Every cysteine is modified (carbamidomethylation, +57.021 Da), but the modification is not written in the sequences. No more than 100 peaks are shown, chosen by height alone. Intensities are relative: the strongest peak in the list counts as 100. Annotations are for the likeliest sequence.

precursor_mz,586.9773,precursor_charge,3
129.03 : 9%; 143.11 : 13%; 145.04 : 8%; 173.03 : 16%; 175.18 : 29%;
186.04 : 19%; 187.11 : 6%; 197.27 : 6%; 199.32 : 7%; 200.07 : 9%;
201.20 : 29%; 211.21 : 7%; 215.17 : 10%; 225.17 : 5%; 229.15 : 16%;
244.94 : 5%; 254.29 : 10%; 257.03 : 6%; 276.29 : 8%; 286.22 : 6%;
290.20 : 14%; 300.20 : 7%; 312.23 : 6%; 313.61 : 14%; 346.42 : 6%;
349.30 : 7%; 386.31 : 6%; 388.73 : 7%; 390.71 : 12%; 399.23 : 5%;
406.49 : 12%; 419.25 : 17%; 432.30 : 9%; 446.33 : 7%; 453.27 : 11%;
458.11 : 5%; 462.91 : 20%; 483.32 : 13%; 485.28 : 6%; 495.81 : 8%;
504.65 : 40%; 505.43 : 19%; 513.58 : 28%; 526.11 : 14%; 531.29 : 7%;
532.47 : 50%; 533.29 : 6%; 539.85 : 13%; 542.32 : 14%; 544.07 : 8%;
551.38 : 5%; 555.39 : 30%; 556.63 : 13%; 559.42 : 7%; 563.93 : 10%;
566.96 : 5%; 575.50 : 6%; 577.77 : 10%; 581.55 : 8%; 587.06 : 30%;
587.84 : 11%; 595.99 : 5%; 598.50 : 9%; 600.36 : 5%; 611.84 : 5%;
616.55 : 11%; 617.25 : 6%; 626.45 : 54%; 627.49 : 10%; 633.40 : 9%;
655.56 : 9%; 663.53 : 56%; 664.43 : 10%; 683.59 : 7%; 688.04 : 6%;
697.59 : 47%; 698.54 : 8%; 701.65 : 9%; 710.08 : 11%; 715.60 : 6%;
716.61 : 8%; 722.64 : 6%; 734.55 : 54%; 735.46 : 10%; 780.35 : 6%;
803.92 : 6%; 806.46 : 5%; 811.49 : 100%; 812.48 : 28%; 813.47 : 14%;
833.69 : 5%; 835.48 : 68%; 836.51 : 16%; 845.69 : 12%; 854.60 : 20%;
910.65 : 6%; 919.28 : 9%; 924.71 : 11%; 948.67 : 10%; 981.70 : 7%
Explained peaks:
mz,ion
175.18,y1
290.20,y2
419.25,y3
663.53,y5
734.55,y6
835.48,y7
948.67,y8
399.23,b3
555.39,b5
626.45,b6
697.59,b7
349.30,b7++
811.49,b8
406.49,b8++
924.71,b9
462.91,b9++
513.58,b10++
539.85,b11-H2O++
627.49,b6 13C
664.43,y5 13C
698.54,b7 13C
812.48,b8 13C
836.51,y7 13C
First choice: RLEGVAANITAMLEDR (confidence 0.99)
Formula: C73H127N23O25S
Mass error: +0.4 ppm
Bonds covered: 11 of 15
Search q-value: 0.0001
Observed mass: 1757.910 Da

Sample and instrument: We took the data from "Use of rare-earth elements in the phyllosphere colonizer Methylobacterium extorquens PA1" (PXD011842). In terms of species, the sample is from Methylorubrum extorquens PA1. Conditions of this sample: strain: PA1; material: bacterial cells. Protease used: trypsin. Spectra from Orbitrap Fusion, fragmentation method HCD. Fragment masses are of low resolution, good to about 0.5 m/z.